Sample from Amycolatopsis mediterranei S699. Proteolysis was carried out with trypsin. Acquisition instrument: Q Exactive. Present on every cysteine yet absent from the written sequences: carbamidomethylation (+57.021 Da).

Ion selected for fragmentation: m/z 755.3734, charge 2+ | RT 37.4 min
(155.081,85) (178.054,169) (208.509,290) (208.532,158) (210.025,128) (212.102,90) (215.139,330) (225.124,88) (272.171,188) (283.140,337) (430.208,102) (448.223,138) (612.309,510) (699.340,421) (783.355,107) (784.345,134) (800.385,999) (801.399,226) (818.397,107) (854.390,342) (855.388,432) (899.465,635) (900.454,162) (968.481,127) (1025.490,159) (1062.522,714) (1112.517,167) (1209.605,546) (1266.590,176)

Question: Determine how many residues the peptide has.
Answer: 15 residues in total.

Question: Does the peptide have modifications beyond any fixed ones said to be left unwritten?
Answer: None.

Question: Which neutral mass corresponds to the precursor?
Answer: 1508.732 Da, which is the difference m/z − 1.00728 multiplied by 2.

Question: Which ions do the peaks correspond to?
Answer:
272.171 → y2 +PR
612.309 → y6
699.340 → y7 +S
800.385 → y8 +T
899.465 → y9 +V
1062.522 → y10 +Y
1209.605 → y11 +F
448.223 → b5
783.355 → y8-NH3
283.140 → b4-H2O
430.208 → b5-H2O
155.081 → internal PG
212.102 → internal PGG

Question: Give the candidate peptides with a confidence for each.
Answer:
1) AGATFYVTSPGGEPR: confident, 99%

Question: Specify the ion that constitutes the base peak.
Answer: m/z 800.385 is labelled y8, which refers to the last 8 residues (TSPGGEPR), charge 1+.

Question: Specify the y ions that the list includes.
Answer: y2, y6, y7, y8, y9, y10 and y11.

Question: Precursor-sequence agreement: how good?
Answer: By calculation the m/z is 755.3703, which means an error of +4.2 ppm.